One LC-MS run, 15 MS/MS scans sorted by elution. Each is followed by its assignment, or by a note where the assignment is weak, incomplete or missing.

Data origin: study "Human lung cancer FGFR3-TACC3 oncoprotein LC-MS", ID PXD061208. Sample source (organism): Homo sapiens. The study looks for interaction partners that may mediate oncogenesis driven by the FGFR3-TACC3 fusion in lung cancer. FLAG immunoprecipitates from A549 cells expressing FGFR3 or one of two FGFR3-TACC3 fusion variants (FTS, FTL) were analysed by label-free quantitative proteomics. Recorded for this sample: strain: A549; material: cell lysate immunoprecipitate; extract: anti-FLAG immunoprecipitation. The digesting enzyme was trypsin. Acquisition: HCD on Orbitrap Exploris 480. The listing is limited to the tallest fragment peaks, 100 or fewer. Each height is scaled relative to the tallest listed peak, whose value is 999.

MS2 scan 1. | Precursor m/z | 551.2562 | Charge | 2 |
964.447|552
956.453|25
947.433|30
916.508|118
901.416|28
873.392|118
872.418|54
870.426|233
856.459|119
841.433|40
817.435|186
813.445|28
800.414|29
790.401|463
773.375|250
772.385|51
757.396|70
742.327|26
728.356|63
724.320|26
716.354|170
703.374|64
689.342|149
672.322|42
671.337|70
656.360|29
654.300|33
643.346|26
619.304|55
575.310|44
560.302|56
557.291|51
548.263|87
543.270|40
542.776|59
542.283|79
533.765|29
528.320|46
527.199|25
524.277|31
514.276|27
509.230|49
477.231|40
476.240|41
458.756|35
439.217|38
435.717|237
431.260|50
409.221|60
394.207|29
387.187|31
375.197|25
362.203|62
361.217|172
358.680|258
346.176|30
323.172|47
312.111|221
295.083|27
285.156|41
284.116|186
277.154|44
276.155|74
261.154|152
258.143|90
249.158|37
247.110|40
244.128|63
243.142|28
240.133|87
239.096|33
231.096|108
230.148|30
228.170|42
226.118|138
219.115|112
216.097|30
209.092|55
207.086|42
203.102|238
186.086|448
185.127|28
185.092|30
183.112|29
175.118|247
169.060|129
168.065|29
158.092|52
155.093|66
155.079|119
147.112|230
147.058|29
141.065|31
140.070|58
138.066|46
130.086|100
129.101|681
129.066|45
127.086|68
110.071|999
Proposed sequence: HC[+71.0371]SQVDSVR - 90%
From protein: Src substrate cortactin (CTTN, Q14247)
Matched peaks: imm. H = 110.07; y8 = 964.45; y7 = 790.40; y7-NH3 = 773.38; y1 = 175.12; b2 = 312.11; a2 = 284.12; y3 = 361.22; y6 = 703.37; y1-NH3 = 158.09; y7-H2O = 772.39; y5 = 575.31; y4 = 476.24; y7-NH3 2+ = 387.19; b4 = 527.20
Probably co-isolated: GQVKEEGINK [z=2] - y1 = 147.11; b2 = 186.09; y2 = 261.15; b3 = 285.16; y4 = 431.26; y5 = 560.30; b6 = 671.34; y6 = 689.34; b7 = 728.36; y7 = 817.44; b8 = 841.43; y8 = 916.51

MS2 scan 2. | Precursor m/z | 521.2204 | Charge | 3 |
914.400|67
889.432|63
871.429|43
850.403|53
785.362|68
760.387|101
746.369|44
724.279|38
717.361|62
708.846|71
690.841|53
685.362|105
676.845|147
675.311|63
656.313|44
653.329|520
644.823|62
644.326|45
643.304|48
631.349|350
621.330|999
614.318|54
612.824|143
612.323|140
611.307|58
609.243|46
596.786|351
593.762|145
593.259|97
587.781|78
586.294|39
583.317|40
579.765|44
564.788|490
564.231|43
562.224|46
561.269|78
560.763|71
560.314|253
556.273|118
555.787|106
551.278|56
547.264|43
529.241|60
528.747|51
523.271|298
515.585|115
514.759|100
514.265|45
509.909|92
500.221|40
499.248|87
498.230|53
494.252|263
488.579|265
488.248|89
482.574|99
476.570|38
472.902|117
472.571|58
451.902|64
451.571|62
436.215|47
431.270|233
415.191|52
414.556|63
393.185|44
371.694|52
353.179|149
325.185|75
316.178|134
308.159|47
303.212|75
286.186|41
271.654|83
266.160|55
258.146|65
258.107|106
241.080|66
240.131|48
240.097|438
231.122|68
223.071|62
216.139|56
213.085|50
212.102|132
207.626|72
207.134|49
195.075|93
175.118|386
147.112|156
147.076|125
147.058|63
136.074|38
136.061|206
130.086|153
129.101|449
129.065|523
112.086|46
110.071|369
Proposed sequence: KHPDVSC[+71.0371]DNC[+71.0371]C[+71.0371]K - 90%
From protein: RecQ-like DNA helicase BLM (BLM, P54132)
Matched peaks: y1-H2O = 129.10; imm. H = 110.07; y1 = 147.11; y1-NH3 = 130.09; b2 = 266.16; y4 = 609.24; y5 = 724.28

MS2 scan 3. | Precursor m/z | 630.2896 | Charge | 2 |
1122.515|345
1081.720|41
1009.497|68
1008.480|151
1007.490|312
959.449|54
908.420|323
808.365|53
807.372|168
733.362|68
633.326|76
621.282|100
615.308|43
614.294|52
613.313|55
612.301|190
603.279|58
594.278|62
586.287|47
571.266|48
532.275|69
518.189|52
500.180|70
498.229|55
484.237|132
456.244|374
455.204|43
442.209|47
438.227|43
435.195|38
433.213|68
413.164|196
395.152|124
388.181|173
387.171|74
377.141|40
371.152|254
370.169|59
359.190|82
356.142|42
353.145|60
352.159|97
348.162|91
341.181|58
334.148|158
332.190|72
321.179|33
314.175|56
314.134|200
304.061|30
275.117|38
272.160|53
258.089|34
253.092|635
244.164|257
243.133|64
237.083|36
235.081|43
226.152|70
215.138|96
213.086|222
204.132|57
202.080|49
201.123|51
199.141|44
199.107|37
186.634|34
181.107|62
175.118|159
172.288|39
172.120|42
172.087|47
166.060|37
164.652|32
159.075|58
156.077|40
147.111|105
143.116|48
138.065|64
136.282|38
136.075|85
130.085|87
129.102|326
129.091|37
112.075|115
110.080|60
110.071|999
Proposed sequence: HDVTC[+71.0371]TVSGGGR - 90%
From protein: Small ribosomal subunit protein uS9m (MRPS9, P82933)
Matched peaks: imm. H = 110.07; b2 = 253.09; y11 = 1122.52; y9 = 908.42; y10 = 1007.49; y8 = 807.37; y1 = 175.12; b3-H2O = 334.15; precursor-H2O 2+ = 621.28; b3 = 352.16; y7 = 633.33; y6 = 532.28; y5 = 433.21; internal SGG = 202.08; b2-H2O = 235.08; b4-H2O = 435.20

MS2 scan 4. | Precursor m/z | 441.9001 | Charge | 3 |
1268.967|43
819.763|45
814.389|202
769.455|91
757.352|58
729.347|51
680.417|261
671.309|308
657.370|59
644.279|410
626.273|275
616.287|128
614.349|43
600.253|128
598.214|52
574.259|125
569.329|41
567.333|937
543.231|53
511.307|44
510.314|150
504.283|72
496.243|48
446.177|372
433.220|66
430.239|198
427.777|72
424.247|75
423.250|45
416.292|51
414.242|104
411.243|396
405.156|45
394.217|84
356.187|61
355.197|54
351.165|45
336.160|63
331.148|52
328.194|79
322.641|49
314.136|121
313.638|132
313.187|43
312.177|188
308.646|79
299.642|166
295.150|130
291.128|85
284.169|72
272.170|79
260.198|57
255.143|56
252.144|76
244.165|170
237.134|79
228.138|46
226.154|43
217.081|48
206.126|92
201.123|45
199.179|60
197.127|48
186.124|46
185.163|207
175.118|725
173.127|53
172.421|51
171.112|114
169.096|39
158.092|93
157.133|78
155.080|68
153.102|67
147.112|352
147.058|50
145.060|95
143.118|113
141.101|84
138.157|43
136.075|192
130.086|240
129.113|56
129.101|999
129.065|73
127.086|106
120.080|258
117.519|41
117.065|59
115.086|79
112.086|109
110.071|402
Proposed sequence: C[+71.0371]RDPTLGVVHR - 90%
From protein: SPARC-related modular calcium-binding protein 1 (SMOC1, Q9H4F8)
Matched peaks: y5 = 567.33; y1 = 175.12; b5 = 644.28; imm. H = 110.07; y3 = 411.24; b3 = 446.18; b5-H2O = 626.27; y6 = 680.42; b7 = 814.39; y2 = 312.18; y4 = 510.31; b5-H2O 2+ = 313.64; y2-NH3 = 295.15; a5 = 616.29; internal LG = 171.11; internal LG-CO = 143.12; imm. R-NH3 = 112.09; y1-NH3 = 158.09; y3 2+ = 206.13; y3-NH3 = 394.22; internal VH = 237.13; y5 2+ = 284.17; b6 = 757.35; imm. R = 129.11; b4 = 543.23; b2 = 331.15; a1 = 147.06; b5 2+ = 322.64

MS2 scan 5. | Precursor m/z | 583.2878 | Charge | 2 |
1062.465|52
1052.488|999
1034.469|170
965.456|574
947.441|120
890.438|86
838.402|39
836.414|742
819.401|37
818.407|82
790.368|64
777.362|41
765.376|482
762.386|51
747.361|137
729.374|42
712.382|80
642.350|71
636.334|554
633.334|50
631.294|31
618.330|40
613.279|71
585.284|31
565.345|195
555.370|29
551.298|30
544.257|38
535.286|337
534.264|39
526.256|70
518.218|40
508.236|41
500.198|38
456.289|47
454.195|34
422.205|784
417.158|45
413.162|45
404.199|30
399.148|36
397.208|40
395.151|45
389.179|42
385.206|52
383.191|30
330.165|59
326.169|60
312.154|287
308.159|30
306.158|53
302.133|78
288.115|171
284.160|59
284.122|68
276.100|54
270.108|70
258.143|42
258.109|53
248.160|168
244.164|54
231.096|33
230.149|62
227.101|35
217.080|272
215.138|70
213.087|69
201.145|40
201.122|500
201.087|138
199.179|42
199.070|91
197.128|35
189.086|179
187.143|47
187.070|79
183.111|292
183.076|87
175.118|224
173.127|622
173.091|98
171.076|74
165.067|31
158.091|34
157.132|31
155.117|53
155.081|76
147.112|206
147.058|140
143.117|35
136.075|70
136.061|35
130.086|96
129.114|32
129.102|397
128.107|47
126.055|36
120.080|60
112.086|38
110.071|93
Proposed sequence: ISEAETLC[+71.0371]TK - 90%
From protein: Superkiller complex protein 3 (SKIC3, Q6PGP7)
Matched peaks: y9 = 1052.49; y3 = 422.21; y7 = 836.41; a2 = 173.13; y8 = 965.46; y5 = 636.33; b2 = 201.12; y6 = 765.38; y1-H2O = 129.10; y4 = 535.29; b2-H2O = 183.11; b3-H2O = 312.15; internal SE = 217.08; y1 = 147.11; internal SE-CO = 189.09; internal SEA = 288.12; y9-H2O = 1034.47; y2 = 248.16; internal EA = 201.09; y6-H2O = 747.36; y8-H2O = 947.44; internal EA-CO = 173.09; y1-NH3 = 130.09; internal SE-H2O = 199.07; internal EA-H2O = 183.08; y7-H2O = 818.41; internal AET = 302.13; b6-H2O = 613.28; internal SEA-H2O = 270.11; internal TL = 215.14; internal ET-H2O = 213.09; internal AET-H2O = 284.12; y2-H2O = 230.15; b3 = 330.17; internal C[+71.0371]T = 276.10; internal TL-CO = 187.14; internal SEAE = 417.16; y5-H2O = 618.33; internal TL-H2O = 197.13; internal ET = 231.10; b6 = 631.29; y3-H2O = 404.20; y6 2+ = 383.19

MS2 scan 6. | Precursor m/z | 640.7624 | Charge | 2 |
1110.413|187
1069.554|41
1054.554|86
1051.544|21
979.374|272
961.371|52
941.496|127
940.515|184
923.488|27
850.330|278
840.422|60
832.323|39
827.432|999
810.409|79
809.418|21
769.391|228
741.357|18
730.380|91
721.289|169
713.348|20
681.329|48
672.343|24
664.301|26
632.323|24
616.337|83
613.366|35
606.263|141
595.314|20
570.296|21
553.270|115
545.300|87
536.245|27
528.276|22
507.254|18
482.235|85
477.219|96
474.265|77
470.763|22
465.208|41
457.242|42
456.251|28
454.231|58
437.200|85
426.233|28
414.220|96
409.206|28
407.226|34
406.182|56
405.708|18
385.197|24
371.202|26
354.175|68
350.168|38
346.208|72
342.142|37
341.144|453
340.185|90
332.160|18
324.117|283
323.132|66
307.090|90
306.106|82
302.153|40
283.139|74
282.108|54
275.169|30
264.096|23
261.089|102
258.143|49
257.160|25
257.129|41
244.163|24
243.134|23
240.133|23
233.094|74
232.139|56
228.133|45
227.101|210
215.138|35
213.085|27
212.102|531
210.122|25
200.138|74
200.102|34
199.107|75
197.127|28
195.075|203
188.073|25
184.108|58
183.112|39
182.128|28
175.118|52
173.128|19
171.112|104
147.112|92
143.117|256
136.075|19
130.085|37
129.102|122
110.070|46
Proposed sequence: GIMEEDEAC[+71.0371]GR - 90%
From protein: Junction plakoglobin (JUP, P14923)
Matched peaks: y7 = 850.33; y8 = 979.37; a2 = 143.12; y9 = 1110.41; y6 = 721.29; y5 = 606.26; b2 = 171.11; y4 = 477.22; y2 = 232.14; y3 = 406.18; y1 = 175.12; y8-H2O = 961.37; b3 = 302.15; y7-H2O = 832.32
Probably co-isolated: NPELPNAAQAQK [z=2] - y1 = 147.11; b2 = 212.10; y2 = 275.17; b3 = 341.14; y3 = 346.21; y4 = 474.27; y5 = 545.30; y6 = 616.34; y7 = 730.38; y8 = 827.43; y9 = 940.52; y10 = 1069.55

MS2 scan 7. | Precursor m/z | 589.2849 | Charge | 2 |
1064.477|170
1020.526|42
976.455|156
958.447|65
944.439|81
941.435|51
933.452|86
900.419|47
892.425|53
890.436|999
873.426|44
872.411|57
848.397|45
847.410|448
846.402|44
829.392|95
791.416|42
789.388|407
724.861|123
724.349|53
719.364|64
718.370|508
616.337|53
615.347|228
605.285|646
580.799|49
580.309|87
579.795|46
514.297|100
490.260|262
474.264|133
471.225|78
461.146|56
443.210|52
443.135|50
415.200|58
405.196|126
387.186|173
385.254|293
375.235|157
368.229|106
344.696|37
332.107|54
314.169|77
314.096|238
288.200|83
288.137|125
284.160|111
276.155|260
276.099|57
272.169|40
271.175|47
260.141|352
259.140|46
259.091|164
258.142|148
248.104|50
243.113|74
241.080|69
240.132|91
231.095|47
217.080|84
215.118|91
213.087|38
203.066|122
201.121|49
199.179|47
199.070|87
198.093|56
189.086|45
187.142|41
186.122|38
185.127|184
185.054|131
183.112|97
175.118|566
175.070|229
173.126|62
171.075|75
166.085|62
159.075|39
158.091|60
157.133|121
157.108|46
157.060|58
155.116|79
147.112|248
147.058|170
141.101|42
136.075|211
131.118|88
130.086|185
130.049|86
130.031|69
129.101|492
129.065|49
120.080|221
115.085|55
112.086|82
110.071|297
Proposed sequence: LC[+71.0371]TC[+71.0371]TEPIR - 90%
From protein: Probable helicase senataxin (SETX, Q7Z333)
Matched peaks: y7 = 890.44; y1 = 175.12; y6 = 789.39; a2 = 260.14; y3 = 385.25; y5 = 615.35; y8 = 1064.48; b2 = 288.14; y3-NH3 = 368.23; y4 = 514.30; y2 = 288.20; imm. R-NH3 = 112.09; y1-NH3 = 158.09; y2-NH3 = 271.18; y1-H2O = 157.11

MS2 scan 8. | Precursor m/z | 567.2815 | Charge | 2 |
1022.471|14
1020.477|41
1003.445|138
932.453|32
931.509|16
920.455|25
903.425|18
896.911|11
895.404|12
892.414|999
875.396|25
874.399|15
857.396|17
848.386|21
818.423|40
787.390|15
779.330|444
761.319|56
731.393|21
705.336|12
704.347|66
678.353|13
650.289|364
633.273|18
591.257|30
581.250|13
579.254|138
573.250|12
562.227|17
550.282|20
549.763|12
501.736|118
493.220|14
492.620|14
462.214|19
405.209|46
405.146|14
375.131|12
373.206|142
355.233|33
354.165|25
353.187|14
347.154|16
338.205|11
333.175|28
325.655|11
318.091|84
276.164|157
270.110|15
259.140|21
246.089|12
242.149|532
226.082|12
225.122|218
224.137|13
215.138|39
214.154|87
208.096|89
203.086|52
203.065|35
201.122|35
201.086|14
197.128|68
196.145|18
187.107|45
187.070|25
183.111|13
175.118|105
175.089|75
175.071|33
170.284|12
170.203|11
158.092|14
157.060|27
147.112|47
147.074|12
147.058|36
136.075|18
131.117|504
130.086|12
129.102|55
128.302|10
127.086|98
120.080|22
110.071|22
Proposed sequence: LQLEAC[+71.0371]ETR - 90%
From protein: Plectin (PLEC, Q15149)
Matched peaks: y7 = 892.41; b2 = 242.15; y6 = 779.33; y5 = 650.29; b2-NH3 = 225.12; y2 = 276.16; y8-NH3 = 1003.45; y4 = 579.25; y8-H2O 2+ = 501.74; y1 = 175.12; a2 = 214.15; y6-H2O = 761.32; y3 = 405.21; y8 = 1020.48; b3 = 355.23; y7-NH3 = 875.40; y2-NH3 = 259.14; y4-NH3 = 562.23; y7-H2O = 874.40; y1-NH3 = 158.09; internal EA = 201.09; b2-H2O = 224.14; internal AC[+71.0371] = 246.09; internal EAC[+71.0371] = 375.13; b3-NH3 = 338.21
Probably co-isolated: AMLSSTAVPEK [z=2] - y1 = 147.11; b2 = 203.09; y3 = 373.21; y7 = 731.39; y8 = 818.42; y9 = 931.51

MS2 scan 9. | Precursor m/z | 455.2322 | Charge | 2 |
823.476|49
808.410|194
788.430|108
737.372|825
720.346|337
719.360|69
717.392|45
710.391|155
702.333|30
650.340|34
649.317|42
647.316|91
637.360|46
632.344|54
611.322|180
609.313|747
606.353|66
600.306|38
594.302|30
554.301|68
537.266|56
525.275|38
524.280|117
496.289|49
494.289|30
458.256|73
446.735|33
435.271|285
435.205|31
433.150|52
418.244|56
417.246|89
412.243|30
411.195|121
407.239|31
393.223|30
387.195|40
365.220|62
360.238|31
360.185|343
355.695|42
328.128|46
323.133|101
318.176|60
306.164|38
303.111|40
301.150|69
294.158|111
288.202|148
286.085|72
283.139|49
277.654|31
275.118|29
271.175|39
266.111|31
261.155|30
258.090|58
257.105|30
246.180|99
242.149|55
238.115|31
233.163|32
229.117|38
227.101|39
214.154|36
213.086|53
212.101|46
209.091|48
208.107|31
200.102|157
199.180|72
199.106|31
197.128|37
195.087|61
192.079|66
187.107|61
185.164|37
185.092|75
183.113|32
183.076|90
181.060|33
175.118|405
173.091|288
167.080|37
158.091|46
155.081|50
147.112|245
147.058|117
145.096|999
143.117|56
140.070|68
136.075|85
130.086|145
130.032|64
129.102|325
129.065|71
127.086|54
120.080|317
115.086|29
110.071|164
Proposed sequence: TAQC[+71.0371]FLR - 90%
From protein: Pre-mRNA-processing-splicing factor 8 (PRPF8, Q6P2Q9)
Matched peaks: a2 = 145.10; y5 = 737.37; y4 = 609.31; y1 = 175.12; y5-NH3 = 720.35; imm. F = 120.08; b2 = 173.09; y3 = 435.27; y6 = 808.41; internal AQ = 200.10; y2 = 288.20; b3 = 301.15; y3-NH3 = 418.24; b2-H2O = 155.08; b3-H2O = 283.14; y1-NH3 = 158.09; internal QC[+71.0371] = 303.11; y2-NH3 = 271.18; internal C[+71.0371]FL = 435.21; internal QC[+71.0371]-CO = 275.12
Probably co-isolated: QTAQLIVGHVGNK [z=3] - y1 = 147.11; y2 = 261.16; y3 = 318.18; y4 = 417.25; y5 = 554.30; y6 = 611.32; y7 = 710.39; y8 = 823.48

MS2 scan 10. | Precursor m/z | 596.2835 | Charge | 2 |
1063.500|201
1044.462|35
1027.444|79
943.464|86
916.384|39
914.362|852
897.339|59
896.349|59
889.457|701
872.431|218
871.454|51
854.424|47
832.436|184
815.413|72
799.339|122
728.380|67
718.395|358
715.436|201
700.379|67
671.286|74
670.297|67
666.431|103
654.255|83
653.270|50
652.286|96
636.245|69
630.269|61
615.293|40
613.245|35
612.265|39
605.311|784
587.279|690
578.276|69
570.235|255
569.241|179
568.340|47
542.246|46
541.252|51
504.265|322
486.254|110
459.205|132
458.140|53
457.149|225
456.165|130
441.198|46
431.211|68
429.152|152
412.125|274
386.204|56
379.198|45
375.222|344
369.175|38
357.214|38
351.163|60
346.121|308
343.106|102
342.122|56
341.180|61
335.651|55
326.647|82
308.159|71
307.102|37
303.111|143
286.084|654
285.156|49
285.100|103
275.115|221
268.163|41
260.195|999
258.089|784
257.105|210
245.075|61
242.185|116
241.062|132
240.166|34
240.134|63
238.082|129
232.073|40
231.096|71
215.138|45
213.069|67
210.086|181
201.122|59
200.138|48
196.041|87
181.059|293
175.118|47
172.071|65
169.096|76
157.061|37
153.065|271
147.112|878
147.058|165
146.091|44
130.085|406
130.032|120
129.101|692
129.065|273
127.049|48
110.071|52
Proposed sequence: QC[+71.0371]GNLTEDLK - 90%
From protein: Kinesin-like protein KIF11 (KIF11, P52732)
Matched peaks: y2 = 260.20; y1 = 147.11; b8-H2O = 914.36; y5 = 605.31; y8 = 889.46; y1-H2O = 129.10; precursor-H2O 2+ = 587.28; b2-NH3 = 286.08; y1-NH3 = 130.09; y6 = 718.40; y3 = 375.22; y4 = 504.27; internal TED = 346.12; b5-NH3 = 570.24; b4-NH3 = 457.15; a2 = 275.12; y8-NH3 = 872.43; y9 = 1063.50; y7 = 832.44; b5-H2O = 569.24; b2 = 303.11; internal LTED = 459.21; b4-H2O = 456.17; b7-H2O = 799.34; y2-H2O = 242.19; y4-H2O = 486.25; b2-H2O = 285.10; b3-NH3 = 343.11; b9-H2O = 1027.44; y7-NH3 = 815.41; internal TE = 231.10; y6-H2O = 700.38; b6-H2O = 670.30; internal GN = 172.07; internal ED = 245.08; b3-H2O = 342.12; internal GNLT = 386.20; y8-H2O = 871.45; internal GNL = 285.16; internal LT = 215.14; internal C[+71.0371]G = 232.07; y3-H2O = 357.21

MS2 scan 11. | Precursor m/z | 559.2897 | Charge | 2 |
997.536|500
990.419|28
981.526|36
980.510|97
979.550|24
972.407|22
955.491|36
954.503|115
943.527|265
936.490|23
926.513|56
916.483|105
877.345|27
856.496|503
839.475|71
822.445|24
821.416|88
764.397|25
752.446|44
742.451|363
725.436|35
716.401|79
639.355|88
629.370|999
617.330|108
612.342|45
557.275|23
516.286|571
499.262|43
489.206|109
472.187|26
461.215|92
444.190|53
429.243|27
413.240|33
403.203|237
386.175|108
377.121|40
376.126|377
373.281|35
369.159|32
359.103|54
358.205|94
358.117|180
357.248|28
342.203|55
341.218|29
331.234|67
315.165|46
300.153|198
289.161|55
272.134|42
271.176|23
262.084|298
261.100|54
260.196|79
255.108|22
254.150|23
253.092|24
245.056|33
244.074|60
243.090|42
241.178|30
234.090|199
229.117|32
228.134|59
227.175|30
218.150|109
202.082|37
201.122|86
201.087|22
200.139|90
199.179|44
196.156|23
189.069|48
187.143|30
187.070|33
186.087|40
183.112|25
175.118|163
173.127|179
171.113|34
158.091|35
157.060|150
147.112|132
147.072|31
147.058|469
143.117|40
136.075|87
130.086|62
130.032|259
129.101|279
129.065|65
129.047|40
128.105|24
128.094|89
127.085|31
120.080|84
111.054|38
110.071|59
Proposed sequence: C[+71.0371]SNILLNNR - 90%
From protein: Cyclin-dependent kinase 13 (CDK13, Q14004)
Matched peaks: y5 = 629.37; y4 = 516.29; y7 = 856.50; a1 = 147.06; b3 = 376.13; y6 = 742.45; b2 = 262.08; y8 = 943.53; y3 = 403.20; a2 = 234.09; b3-H2O = 358.12; y1 = 175.12; b4 = 489.21; y3-NH3 = 386.18; a4 = 461.22; internal NI-CO = 200.14; y7-NH3 = 839.48; b2-H2O = 244.07; internal NI = 228.13; y2 = 289.16; b3-NH3 = 359.10; internal SNI = 315.17; y5-NH3 = 612.34; internal IL-CO = 199.18; y4-NH3 = 499.26; y2-NH3 = 272.13; internal SN = 202.08; y1-NH3 = 158.09; internal IL = 227.18; internal NIL = 341.22; b4-NH3 = 472.19

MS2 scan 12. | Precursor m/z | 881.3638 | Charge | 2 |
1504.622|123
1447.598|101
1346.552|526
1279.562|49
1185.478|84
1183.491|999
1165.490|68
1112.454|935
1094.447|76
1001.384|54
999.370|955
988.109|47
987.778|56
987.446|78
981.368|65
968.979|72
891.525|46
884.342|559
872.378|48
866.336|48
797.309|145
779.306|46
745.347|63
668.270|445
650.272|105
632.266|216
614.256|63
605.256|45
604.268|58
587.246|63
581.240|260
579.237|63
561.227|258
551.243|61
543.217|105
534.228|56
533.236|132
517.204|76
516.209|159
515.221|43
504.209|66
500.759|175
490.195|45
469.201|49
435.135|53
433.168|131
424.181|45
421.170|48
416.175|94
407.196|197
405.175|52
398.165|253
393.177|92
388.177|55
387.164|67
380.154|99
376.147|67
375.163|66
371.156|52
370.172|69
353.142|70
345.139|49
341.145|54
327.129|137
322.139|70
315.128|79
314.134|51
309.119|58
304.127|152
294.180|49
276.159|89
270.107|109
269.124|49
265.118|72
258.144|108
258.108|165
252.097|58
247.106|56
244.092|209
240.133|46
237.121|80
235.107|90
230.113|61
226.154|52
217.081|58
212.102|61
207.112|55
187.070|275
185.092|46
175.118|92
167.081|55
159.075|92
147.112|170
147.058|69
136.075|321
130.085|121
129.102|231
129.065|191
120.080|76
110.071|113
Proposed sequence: AGEGTYALDSESC[+71.0371]MEK - 90%
From protein: Pescadillo homolog (PES1, O00541)
Matched peaks: y10 = 1183.49; y8 = 999.37; y9 = 1112.45; y7 = 884.34; y11 = 1346.55; y5 = 668.27; imm. Y = 136.08; internal GE = 187.07; y4 = 581.24; b6-H2O = 561.23; b5-H2O = 398.17; y1-H2O = 129.10; b7-H2O = 632.27; internal GEG = 244.09; y3 = 407.20; b2 = 129.07; y1 = 147.11; b3 = 258.11; internal GTY-H2O = 304.13; y6 = 797.31; y13 = 1504.62; y1-NH3 = 130.09; y2-H2O = 258.14; b7 = 650.27; y12 = 1447.60; b5 = 416.18; internal GTYA = 393.18; internal GT = 159.08; internal YA = 235.11; internal TY-CO = 237.12; b4 = 315.13; b11 = 1094.45; internal TY = 265.12; internal GTY = 322.14; y8-H2O = 981.37; b6 = 579.24; b8-H2O = 745.35; a6 = 551.24; a3 = 230.11; internal SE = 217.08; internal TY-H2O = 247.11; a5 = 388.18; internal YA-CO = 207.11; internal C[+71.0371]ME = 435.14; internal GEGT = 345.14; y7-H2O = 866.34; y6-H2O = 779.31

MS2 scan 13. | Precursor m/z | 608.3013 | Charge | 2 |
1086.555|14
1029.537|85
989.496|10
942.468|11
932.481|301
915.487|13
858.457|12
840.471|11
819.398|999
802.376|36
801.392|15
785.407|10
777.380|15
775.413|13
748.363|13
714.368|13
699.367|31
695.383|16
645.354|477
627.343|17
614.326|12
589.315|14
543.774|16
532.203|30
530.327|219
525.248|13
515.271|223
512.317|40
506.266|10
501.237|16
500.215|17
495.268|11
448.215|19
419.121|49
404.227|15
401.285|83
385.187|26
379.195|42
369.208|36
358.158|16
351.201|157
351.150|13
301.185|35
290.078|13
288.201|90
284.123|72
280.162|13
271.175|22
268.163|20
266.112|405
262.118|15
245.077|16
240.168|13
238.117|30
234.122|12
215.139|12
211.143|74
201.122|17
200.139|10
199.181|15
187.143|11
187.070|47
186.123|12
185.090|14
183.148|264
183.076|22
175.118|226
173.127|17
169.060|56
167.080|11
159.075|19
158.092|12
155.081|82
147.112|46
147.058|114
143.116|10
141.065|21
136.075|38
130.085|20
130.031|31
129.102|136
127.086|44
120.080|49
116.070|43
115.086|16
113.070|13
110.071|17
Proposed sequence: EGPLC[+71.0371]DELIR - 90%
From protein: 116 kDa U5 small nuclear ribonucleoprotein component (EFTUD2, Q15029)
Matched peaks: y6 = 819.40; y5 = 645.35; b3-H2O = 266.11; y7 = 932.48; internal PL-CO = 183.15; y1 = 175.12; y8 2+ = 515.27; y4 = 530.33; y2 = 288.20; y8 = 1029.54; y3 = 401.29; internal GP = 155.08; internal PL = 211.14; b3 = 284.12; b2-H2O = 169.06; internal C[+71.0371]DE = 419.12; b2 = 187.07; internal GP-CO = 127.09; b4-H2O = 379.20; y4-H2O = 512.32; y6-NH3 = 802.38; internal LC[+71.0371]DE = 532.20; internal PLC[+71.0371] = 385.19; y2-NH3 = 271.18; internal GPL = 268.16; a2 = 159.08; internal PLC[+71.0371]D = 500.22; y5-H2O = 627.34; internal DEL = 358.16; internal DE = 245.08; y6-H2O = 801.39; y9 = 1086.56; internal C[+71.0371]D = 290.08; y1-NH3 = 158.09; y8-H2O 2+ = 506.27

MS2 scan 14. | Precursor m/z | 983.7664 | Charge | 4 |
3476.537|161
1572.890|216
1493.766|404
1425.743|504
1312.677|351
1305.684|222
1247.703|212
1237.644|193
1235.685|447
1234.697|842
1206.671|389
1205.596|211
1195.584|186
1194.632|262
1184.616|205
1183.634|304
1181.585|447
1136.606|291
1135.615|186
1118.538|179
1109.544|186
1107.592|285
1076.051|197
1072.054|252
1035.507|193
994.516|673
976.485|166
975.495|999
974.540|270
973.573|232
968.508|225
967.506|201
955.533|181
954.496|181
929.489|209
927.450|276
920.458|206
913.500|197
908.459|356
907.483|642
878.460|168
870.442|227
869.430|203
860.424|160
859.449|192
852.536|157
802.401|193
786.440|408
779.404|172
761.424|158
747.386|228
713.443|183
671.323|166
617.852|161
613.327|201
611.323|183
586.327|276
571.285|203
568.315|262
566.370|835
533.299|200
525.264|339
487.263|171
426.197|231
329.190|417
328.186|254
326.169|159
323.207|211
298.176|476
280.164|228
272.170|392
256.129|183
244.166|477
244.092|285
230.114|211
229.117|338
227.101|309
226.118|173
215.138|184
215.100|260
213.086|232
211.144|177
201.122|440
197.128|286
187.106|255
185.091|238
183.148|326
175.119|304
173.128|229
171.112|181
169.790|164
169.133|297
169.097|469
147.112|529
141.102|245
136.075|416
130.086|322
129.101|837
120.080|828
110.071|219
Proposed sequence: APPLTRPMSLAVPGLTGGAGPAEPLSPAMSISPQATYLSK - 60%
Matched peaks: b12 = 1234.70; y1-H2O = 129.10; y9 = 994.52; y8 = 907.48; y1 = 147.11; y30-H2O 2+ = 1425.74; internal PLS = 298.18; b2 = 169.10; imm. Y = 136.08; y14 = 1493.77; y1-NH3 = 130.09; y10 = 1107.59; b11 2+ = 568.32; y11 = 1194.63; a2 = 141.10; internal PLS-H2O = 280.16; y14 2+ = 747.39; b11 = 1135.62; internal SPA = 256.13; internal AGP = 226.12; b12 2+ = 617.85

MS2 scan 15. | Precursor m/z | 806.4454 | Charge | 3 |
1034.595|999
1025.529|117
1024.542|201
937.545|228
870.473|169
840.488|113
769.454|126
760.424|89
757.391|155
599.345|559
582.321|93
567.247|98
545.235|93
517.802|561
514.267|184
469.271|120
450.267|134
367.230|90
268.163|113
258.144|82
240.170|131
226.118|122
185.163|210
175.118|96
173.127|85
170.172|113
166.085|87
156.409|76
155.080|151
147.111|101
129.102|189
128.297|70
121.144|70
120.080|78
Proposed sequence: LVGGADLMLPGLVM(+15.99)PPAGLPQVQK - 90%
From protein: Eukaryotic translation initiation factor 2D (EIF2D, P41214) | Order not shown by the fragments: L1-M8, P10-G11, L12-M14, G18-L19, P20-Q23
Matched peaks: y10 = 1034.60; y10 2+ = 517.80; y5 = 599.35; y9 = 937.55; a2 = 185.16; b11 = 1024.54; y1-H2O = 129.10; internal PGLVM(+15.99) = 514.27; b9 = 870.47; b8 = 757.39; internal PG = 155.08; y7 = 769.45; internal PQ = 226.12; y9 2+ = 469.27; y8 = 840.49; internal LPG = 268.16; y1 = 147.11; y5-NH3 = 582.32; internal PGLV = 367.23; y2-NH3 = 258.14